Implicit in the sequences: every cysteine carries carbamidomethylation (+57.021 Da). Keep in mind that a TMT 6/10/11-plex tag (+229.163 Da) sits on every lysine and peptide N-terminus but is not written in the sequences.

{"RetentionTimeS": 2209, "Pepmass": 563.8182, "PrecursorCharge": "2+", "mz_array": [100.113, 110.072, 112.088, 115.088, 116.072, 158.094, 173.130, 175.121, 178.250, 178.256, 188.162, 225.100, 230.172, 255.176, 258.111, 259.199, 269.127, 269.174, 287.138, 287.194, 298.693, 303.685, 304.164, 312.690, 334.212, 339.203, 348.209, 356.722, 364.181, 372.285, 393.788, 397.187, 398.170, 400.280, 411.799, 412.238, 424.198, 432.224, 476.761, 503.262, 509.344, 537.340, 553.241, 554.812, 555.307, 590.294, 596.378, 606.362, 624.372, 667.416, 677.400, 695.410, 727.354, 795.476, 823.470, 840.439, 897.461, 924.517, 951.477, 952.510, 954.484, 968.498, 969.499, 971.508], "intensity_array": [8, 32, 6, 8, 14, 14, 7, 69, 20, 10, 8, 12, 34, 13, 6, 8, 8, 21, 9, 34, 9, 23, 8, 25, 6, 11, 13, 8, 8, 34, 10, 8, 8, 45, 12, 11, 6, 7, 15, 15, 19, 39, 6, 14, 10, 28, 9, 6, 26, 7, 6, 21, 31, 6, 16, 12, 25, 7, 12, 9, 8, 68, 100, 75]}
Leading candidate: GLHSAQER (secure, 99%)
Modifications: only the fixed ones
Intensity explained: 60%
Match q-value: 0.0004
Protein match: Large ribosomal subunit assembly factor BipA (bipA, B8FWE0)
Protein positions: 500-507
Peptide ends: one end was not made by the enzyme
Fragment assignments: 175.12 y1, 400.28 b2, 537.34 b3, 372.29 a2, 287.19 b1, 230.17 whole tag, 110.07 immonium H, 727.35 y6, 590.29 y5, 624.37 b4, 312.69 b4++, 303.69 b4-H2O++, 695.41 b5, 509.34 a3, 823.47 b6, 503.26 y4, 476.76 b7++, 158.09 y1-NH3, 554.81 precursor-H2O++, 348.21 b5++, 840.44 y7, 225.10 HS internal, 412.24 b6++, 339.20 b5-H2O++, 555.31 precursor-NH3++, 952.51 b7, 287.14 y2-NH3, 596.38 a4, 259.20 a1, 304.16 y2, 364.18 y6++, 432.22 y3, 667.42 a5, 924.52 a7, 112.09 immonium R-NH3, 677.40 b5-H2O, 424.20 HSAQ internal, 795.48 a6, 258.11 QE internal, 606.36 b4-H2O

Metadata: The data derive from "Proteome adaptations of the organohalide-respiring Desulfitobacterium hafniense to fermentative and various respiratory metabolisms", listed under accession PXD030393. Organism: Desulfitobacterium hafniense DCB-2. Recorded for this sample: strain: DCB-2; material: cells; extract: OFF-Gel peptide fraction; fraction: 10. The protein sample was treated with trypsin for digestion. Acquisition details: instrument Orbitrap Fusion Lumos, fragmentation HCD.